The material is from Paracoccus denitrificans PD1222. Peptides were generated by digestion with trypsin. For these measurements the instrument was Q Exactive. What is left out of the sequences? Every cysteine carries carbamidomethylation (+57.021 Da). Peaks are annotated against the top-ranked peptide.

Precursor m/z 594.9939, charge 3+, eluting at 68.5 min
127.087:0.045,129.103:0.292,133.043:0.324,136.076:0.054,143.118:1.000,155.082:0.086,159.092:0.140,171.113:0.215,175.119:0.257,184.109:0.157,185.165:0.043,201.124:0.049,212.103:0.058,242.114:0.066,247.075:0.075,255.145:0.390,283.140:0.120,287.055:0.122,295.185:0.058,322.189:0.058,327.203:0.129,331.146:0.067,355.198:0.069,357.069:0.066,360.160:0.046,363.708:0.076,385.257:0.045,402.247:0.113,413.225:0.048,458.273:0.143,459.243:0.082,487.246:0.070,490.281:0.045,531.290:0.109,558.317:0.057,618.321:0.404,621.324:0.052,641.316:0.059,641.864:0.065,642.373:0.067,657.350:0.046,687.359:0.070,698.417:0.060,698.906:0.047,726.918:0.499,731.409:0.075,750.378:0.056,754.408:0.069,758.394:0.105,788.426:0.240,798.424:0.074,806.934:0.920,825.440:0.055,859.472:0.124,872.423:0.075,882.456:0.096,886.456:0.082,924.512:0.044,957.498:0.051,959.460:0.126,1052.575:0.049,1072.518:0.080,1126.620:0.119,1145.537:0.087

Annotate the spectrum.
175.119 = y1, 402.247 = y3, 531.290 = y4, 618.321 = y5, 731.409 = y6, 788.426 = y7, 859.472 = y8, 1126.620 = y11, 641.864 = y12++, 698.417 = y13++, 726.918 = y14++, 806.934 = y15++, 171.113 = b2, 331.146 = b3, 657.350 = b6, 754.408 = b7, 924.512 = b9, 1052.575 = b11, 798.424 = y15-NH3++, 143.118 = a2, 127.087 = int PG-CO, 155.082 = int PG, 201.124 = int LS, 487.246 = int CGLR, 133.043 = imm(C(cam))

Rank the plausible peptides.
GICGLRPGIAGLSENIR
ID confidence: 99%